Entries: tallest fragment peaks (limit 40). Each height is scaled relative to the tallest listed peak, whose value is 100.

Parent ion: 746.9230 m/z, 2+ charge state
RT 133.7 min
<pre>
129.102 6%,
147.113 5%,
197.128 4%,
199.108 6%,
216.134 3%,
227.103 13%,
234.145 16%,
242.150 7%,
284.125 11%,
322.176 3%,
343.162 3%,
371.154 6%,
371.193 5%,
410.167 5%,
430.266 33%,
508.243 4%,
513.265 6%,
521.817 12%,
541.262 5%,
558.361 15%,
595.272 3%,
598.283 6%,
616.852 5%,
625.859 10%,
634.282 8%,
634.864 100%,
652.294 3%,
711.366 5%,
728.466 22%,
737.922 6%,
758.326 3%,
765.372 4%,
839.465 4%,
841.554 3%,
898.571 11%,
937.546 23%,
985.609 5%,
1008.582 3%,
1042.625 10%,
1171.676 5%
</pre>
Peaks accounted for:
- 147.113: y_1 +K
- 234.145: y_2 +S
- 430.266: y_4 +PV
- 558.361: y_5 +K
- 728.466: y_7 +GI
- 841.554: y_8 +I
- 898.571: y_9 +G
- 985.609: y_10 +S
- 1042.625: y_11 +G
- 521.817: y_11(2+)
- 1171.676: y_12 +E
- 634.864: y_13(2+) +P
- 322.176: b_3 +(-17.03)-QIP
- 508.243: b_5 +EG
- 595.272: b_6 +S
- 652.294: b_7 +G
- 765.372: b_8 +I
- 129.102: y_1-18
- 216.134: y_2-18
- 625.859: y_13-18(2+)
- 634.282: b_7-18
- 197.128: a_2
- 737.922: precursor-18(2+)
- 199.108: PE-28 internal
- 227.103: PE internal
- 284.125: PEG internal
- 371.154: PEGS internal
- 541.262: PEGSGI internal
Rank 1: (-17.03)-QIPEGSGIGIKPVSK
Probability correct: 0.99
Mods: cyclisation to pyroglutamate on the N-terminus | Elemental formula: C67H113N17O21 | Error: +1.2 ppm | Intensity explained: 82% | Bond coverage: 11 of 14 | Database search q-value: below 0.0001 | Measured neutral mass: 1491.831 Da | Order not shown by the fragments: Q1-I2, G9-I10, P12-V13

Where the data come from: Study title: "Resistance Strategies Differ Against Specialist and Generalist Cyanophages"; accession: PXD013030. Recorded for this sample: organism: Synechococcus; treatment: cyanophage infection. Protein digestion was performed with trypsin. Setup: Q Exactive, HCD.